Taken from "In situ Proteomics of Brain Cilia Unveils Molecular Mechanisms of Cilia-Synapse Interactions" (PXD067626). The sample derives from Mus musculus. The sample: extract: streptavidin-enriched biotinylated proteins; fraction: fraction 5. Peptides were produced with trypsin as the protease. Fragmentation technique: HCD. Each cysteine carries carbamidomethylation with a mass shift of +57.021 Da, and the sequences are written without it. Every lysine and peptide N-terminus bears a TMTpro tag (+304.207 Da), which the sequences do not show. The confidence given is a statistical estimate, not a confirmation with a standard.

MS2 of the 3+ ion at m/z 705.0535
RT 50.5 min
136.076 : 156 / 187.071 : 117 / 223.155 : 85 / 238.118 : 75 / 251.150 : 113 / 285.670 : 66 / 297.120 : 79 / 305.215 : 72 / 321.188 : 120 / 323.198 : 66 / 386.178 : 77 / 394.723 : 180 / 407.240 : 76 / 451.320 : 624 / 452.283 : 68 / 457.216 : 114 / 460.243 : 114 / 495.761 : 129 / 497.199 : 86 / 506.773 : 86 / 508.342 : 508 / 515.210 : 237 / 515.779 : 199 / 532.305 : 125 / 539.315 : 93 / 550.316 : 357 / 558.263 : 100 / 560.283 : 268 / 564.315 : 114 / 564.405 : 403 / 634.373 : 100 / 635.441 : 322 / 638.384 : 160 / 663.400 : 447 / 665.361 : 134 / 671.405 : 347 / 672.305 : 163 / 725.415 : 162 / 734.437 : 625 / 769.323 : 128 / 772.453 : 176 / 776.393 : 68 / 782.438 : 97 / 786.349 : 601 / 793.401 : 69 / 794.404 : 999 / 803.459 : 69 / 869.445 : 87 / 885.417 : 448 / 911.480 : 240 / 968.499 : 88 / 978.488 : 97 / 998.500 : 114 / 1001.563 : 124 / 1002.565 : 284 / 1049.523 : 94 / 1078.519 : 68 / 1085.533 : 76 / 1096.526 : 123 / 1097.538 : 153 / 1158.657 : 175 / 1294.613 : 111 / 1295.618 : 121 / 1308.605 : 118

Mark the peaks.
y1 +K (451.320); y2 +I (564.405); y3 +A (635.441); b2 +CV (564.315); b3 +T (665.361); b4 +E (794.404); b6 +PS (978.488); b7 +A (1049.523); b10 +GSD (1308.605); b4-H2O (776.393); internal-PSAGSD (515.210); tag ion (305.215)

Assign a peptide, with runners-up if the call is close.
CVTEPSAGSDVAAIK
Conf.: secure, 99%

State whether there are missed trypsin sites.
Count: 0.

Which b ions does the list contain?
b2, b3, b4, b6, b7 and b10.